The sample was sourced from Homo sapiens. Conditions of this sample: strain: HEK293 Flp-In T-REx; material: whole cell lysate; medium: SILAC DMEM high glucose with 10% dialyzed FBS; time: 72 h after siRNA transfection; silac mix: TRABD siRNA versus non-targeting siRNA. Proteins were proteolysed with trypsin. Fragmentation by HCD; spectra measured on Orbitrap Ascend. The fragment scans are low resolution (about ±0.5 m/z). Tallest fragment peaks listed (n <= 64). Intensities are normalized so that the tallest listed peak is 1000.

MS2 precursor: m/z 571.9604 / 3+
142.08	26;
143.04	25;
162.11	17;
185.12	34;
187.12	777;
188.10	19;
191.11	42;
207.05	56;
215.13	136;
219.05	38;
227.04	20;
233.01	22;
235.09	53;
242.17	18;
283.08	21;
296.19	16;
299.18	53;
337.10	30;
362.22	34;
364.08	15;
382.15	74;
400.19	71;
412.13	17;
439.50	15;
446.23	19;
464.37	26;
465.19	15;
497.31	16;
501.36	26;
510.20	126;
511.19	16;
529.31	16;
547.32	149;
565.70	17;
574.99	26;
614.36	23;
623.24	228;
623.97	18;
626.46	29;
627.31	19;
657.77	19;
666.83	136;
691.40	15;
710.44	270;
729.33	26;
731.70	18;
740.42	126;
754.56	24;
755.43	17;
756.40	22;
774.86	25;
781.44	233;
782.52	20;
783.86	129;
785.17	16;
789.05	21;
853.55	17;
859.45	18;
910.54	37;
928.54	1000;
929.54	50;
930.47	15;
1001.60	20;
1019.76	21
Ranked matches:
1) FSFSPEPTLEDIR(+10.01)R(+10.01) (secure, 99%)
Theoretical neutral mass: 1712.8637 Da
Precursor error: -2.5 ppm
Explained intensity: 23%
Bond coverage: 8 of 13
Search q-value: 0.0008
Protein match: dCTP pyrophosphatase 1 (DCTPP1, Q9H773)
Taxon: Homo sapiens
Neutral mass: 1712.859 Da
Order taken from the database: P7-D11, I12-R13
Matched peaks:
  185.12 y1
  207.05 a2
  235.09 b2
  382.15 b3
  464.37 y3
  510.20 y8^2+
  574.99 y9^2+
  623.24 y10^2+
  666.83 y11^2+
  740.42 y12^2+
  756.40 b13-H2O^2+
  783.86 y13^2+
  1001.60 y8-H2O
  1019.76 y8